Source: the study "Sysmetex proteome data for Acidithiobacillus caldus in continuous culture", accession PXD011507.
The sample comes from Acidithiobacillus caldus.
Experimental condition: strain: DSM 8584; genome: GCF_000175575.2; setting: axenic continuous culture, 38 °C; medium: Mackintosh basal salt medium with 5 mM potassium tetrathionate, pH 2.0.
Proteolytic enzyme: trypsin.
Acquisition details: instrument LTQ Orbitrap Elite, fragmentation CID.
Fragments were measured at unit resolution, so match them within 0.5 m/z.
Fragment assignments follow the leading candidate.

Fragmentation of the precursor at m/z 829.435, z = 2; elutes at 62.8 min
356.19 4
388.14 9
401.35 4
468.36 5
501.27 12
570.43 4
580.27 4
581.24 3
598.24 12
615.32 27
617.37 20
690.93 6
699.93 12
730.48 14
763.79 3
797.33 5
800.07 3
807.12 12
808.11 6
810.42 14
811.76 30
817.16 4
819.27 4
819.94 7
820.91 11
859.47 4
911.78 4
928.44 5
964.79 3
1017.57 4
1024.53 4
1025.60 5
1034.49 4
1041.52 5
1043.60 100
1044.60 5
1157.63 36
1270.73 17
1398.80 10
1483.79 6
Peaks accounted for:
m/z 388.14: b3
m/z 401.35: y3
m/z 501.27: b4
m/z 570.43: y10-H2O²⁺
m/z 598.24: b5-NH3
m/z 615.32: b5
m/z 617.37: y5
m/z 690.93: y12-H2O²⁺
m/z 699.93: y12²⁺
m/z 730.48: y6
m/z 859.47: y7
m/z 928.44: b8
m/z 1024.53: b9-NH3
m/z 1025.60: y9-H2O
m/z 1041.52: b9
m/z 1043.60: y9
m/z 1044.60: y9+i
m/z 1157.63: y10
m/z 1270.73: y11
m/z 1398.80: y12
m/z 1483.79: b13
Putative peptide: MQQLNPSEISELIR (0.99)
Mods: none | Theoretical neutral mass: 1656.8505 Da | Intensity explained: 70% | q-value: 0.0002 | Precursor neutral mass: 1656.855 Da | Order taken from the database: M1-Q2, P6-S7, S10-E11